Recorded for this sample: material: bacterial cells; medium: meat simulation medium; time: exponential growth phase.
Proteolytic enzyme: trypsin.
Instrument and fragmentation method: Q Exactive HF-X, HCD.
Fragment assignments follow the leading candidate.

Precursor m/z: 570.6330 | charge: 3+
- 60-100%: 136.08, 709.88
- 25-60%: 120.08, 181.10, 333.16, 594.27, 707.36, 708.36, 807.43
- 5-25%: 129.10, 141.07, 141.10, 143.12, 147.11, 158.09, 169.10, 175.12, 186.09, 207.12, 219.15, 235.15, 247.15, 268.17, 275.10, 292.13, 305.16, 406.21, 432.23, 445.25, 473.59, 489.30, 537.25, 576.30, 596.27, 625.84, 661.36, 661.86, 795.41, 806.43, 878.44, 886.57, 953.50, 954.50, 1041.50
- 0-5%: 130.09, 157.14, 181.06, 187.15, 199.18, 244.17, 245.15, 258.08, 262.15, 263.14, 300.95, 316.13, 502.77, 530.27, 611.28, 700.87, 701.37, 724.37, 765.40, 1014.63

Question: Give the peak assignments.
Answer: 175.12: y1 +R; 489.30: y4 +GTR; 245.15: y4^2+; 445.25: y8^2+; 502.77: y9^2+ +D; 576.30: y10^2+ +F; 625.84: y11^2+ +V; 661.36: y12^2+ +A; 709.88: y13^2+ +P; 473.59: y13^3+; 292.13: b2 +YQ; 158.09: y1-NH3; 700.87: y13-H2O^2+; 701.37: y13-NH3^2+; 765.40: y14-NH3^2+; 275.10: b2-NH3; 141.10: internal PA-CO; 169.10: internal PA; 219.15: internal VF-CO; 247.15: internal VF; 268.17: internal PAV; 530.27: internal PAVFD; 120.08: imm F; 136.08: imm Y; 661.86: y12^2+ isotope

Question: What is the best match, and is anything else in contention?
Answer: YQPAVFDTLADGTRR - confident
Probable second peptide in the scan: NAFVLGMSSGR, charge 2, m/z 569.79; its peaks: 186.09: b2; 333.16: b3; 406.21: y4; 432.23: b4; 537.25: y5; 594.27: y6; 707.36: y7; 806.43: y8; 953.50: y9